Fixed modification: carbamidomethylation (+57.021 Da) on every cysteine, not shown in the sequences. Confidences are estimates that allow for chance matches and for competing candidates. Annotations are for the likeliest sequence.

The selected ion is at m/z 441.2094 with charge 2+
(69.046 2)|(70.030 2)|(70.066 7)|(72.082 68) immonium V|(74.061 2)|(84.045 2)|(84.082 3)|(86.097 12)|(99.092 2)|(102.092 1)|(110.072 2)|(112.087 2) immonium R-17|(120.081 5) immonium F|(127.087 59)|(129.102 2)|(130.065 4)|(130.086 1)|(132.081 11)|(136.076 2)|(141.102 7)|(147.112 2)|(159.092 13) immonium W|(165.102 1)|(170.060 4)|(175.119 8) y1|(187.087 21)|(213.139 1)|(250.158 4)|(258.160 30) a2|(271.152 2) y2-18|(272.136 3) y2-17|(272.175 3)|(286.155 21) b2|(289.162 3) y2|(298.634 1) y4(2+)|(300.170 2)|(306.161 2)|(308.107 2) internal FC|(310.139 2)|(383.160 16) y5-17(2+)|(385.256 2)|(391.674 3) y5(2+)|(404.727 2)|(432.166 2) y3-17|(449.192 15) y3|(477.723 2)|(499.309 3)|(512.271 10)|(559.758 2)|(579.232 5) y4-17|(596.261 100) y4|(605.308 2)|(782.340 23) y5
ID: VWFCNR (prob. 0.99)
Mods: only the fixed ones
Formula: C40H56N12O9S
Monoisotopic mass: 880.4014 Da
Share of listed intensity explained: 63%
Observed mass: 880.404 Da
Stretches of unproven order: none

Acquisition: This sample is of Homo sapiens origin. Recorded for this sample: strain: U2OS; extract: His10-SUMO-2 conjugate purification (denaturing). Digestion was done with trypsin. Fragmentation by HCD.